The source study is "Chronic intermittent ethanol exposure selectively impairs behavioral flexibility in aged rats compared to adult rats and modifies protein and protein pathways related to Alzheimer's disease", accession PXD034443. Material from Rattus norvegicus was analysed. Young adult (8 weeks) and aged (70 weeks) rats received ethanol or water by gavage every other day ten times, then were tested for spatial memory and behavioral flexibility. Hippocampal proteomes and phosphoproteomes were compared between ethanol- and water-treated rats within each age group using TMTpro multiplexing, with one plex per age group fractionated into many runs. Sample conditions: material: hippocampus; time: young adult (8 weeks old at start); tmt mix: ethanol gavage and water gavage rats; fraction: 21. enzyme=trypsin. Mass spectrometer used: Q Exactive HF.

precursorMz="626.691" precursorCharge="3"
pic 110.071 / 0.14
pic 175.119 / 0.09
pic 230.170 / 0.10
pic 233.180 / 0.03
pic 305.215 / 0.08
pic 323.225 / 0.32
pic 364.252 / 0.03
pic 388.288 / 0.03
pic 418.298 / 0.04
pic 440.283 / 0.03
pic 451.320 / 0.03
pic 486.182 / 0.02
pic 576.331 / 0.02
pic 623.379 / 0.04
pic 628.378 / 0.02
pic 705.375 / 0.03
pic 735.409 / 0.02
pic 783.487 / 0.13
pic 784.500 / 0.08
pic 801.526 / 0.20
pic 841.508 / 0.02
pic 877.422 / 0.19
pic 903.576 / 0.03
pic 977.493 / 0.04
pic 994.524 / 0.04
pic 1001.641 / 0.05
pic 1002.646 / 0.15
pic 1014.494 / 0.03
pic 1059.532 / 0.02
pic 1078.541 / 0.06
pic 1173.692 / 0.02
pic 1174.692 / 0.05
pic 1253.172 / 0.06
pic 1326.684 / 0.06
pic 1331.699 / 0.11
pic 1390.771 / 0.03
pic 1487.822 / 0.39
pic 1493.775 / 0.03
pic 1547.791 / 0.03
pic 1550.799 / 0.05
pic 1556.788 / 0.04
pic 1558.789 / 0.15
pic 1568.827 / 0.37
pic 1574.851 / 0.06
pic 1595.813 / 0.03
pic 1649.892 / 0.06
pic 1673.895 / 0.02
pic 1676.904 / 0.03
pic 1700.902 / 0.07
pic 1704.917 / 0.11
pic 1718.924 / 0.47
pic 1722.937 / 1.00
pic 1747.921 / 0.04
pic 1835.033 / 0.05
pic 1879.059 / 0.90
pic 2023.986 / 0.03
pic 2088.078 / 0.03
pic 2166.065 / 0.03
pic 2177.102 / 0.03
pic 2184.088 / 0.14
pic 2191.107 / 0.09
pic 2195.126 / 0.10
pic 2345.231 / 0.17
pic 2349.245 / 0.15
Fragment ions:
y1 +R 175.119
y4 +PPK(+304.21) 801.526
y6 +VT 1001.641
y8 +GD 1173.692
b3 +(+304.21)-SPS 576.331
b4 +E 705.375
b6 +GD 877.422
y4-NH3 784.500
b8-H2O 1059.532
a1 364.252
intact tag 305.215
Candidate sequences:
1. (+304.21)-SPSEGDVTPPK(+304.21)R, good
Mods: a TMTpro tag on the N-terminus and a TMTpro tag on K11 | Explained intensity: 12% | Backbone bonds with an ion: 5 of 11 | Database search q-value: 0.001 | Observed mass: 1877.051 Da